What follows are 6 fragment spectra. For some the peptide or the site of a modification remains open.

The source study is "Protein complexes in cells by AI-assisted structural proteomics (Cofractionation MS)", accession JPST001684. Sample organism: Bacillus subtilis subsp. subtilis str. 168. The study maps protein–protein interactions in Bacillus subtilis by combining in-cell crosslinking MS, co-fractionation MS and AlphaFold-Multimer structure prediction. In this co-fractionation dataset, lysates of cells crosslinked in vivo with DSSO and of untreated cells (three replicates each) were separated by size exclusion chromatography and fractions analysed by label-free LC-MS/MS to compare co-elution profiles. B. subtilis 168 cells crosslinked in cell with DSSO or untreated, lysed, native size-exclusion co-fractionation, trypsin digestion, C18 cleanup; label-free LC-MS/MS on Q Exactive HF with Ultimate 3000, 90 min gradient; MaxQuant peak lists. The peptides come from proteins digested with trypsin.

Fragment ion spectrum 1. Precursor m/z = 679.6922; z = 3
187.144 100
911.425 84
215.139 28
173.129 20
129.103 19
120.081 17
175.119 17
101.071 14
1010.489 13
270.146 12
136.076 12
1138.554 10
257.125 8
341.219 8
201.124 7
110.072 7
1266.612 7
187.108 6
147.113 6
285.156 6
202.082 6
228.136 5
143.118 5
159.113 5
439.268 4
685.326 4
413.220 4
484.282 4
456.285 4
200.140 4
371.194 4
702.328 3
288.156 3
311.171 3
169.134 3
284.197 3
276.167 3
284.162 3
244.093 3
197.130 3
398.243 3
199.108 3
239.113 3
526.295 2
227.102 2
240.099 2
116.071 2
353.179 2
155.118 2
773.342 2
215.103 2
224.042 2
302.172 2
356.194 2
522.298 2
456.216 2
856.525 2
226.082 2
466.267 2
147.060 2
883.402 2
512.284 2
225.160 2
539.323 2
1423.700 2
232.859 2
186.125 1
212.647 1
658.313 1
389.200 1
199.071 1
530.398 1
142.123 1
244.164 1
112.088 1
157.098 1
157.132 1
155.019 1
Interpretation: TLSSIIGVQQVPEE[Methyl]ETHR
Certainty: tentative
Not ruled out: TLSSIIGVQQVPEEE[Methyl]THR (tentative)
Fragment assignments (top candidate):
Q immonium	101.071
H immonium	110.072
R-NH3 immonium	112.088
internal GV-CO	129.103
internal GV	157.098
internal LS-CO	173.129
y1	175.119
a2	187.144
b2-H2O	197.130
internal PE-CO	199.108
internal VQ-CO	200.140
internal LS	201.124
b2	215.139
internal PE	227.102
internal VQ	228.136
internal TH	239.113
internal QQ	257.125
internal LSS-H2O	270.146
b3-H2O	284.162
internal IIG	284.197
internal GVQ	285.156
internal LSS	288.156
b3	302.172
internal VQQ	356.194
b4-H2O	371.194
b4	389.200
internal IGVQ	398.243
y3	413.220
y7^2+	456.216
b5-H2O	484.282
y5	685.326
y7	911.425
y8	1010.489
y9	1138.554
y10	1266.612

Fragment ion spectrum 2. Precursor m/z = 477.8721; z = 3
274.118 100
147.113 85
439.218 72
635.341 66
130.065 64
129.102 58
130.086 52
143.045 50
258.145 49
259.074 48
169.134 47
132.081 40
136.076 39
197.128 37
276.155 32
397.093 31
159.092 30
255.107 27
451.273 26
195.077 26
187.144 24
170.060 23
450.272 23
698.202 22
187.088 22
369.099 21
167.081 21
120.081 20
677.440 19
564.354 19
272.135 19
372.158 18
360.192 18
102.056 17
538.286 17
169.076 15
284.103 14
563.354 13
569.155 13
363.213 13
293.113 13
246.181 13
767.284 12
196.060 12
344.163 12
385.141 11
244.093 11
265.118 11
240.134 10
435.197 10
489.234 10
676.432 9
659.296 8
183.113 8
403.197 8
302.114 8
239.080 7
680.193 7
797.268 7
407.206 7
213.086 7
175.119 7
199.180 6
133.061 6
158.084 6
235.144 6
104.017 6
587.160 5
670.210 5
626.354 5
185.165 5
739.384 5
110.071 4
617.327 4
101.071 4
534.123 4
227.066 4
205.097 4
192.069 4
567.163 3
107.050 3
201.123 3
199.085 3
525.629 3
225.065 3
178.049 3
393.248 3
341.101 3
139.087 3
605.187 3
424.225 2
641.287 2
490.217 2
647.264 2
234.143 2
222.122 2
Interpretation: DWDQEVPVYEK plus an aluminium ion in place of three protons (+23.958 Da), site not determined
Certainty: good
Fragment assignments:
Q immonium	101.071
E immonium	102.056
y1-H2O	129.102
y1-NH3	130.086
Y immonium	136.076
y1	147.113
W immonium	159.092
y2-H2O	258.145
a2	274.118
y2	276.155
b2-H2O	284.103
b2	302.114
internal PVY	360.192
internal D[Cation:Al]QE	397.093
y3	439.218
internal PVYE	489.234
y4	538.286
b4	569.155
y5-H2O	617.327
y5	635.341
b5-H2O	680.193
b5	698.202
b6	797.268

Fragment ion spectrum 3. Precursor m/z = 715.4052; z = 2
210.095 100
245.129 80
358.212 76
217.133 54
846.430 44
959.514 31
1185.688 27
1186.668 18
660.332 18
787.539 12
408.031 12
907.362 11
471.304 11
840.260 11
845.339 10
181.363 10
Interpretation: PFLLISVIEGEGR
Certainty: good
Fragment assignments:
a2	217.133
b2	245.129
b3	358.212
b4	471.304
y6	660.332
y8	846.430
y9	959.514
y11	1185.688

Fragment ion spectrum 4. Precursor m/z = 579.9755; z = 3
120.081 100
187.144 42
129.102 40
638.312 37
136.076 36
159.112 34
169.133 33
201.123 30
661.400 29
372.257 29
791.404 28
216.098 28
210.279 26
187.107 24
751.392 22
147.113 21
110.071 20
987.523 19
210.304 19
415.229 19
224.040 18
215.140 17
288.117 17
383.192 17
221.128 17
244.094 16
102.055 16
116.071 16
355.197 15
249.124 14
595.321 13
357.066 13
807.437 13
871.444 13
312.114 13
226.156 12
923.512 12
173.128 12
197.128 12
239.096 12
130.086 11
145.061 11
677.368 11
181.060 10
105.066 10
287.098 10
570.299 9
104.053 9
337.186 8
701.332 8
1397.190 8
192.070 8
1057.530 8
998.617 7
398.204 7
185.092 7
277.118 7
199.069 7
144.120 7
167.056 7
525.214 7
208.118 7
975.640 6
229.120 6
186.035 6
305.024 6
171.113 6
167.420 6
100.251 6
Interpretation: C[+71.0371]HVNLIPVNYVPE[+14.0157]R
Certainty: speculative
Fragment assignments:
H immonium	110.071
Y immonium	136.076
y3^2+	208.118
b2	312.114
a3	383.192
y3-NH3	398.204
y3	415.229
b4	525.214
b5	638.312
y5	677.368
b6	751.392
y6	791.404
y8	987.523

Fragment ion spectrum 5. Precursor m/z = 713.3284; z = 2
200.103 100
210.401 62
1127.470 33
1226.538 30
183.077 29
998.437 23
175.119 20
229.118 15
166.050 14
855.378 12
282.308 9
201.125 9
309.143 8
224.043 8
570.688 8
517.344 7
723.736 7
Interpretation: AQVEE[Methyl]TTSEFDR
Certainty: tentative
Fragment assignments:
y1	175.119
b2-NH3	183.077
b2	200.103
internal VE	229.118
y7	855.378
y8	998.437
y9	1127.470
y10	1226.538

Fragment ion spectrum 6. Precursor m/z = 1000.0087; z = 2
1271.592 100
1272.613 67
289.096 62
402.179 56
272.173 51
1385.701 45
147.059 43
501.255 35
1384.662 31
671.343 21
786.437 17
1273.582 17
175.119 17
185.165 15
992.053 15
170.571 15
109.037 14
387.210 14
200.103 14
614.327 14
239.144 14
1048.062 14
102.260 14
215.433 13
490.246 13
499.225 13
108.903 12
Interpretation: IVC[+71.0371]NLIGEWVENGEVPR as its M+1 isotope
Certainty: good
Fragment assignments:
y1	175.119
a2	185.165
y2	272.173
b3	387.210
internal C[+71.0371]NL	402.179
b4	501.255
b5	614.327
y6	671.343
y11	1271.592
y12	1384.662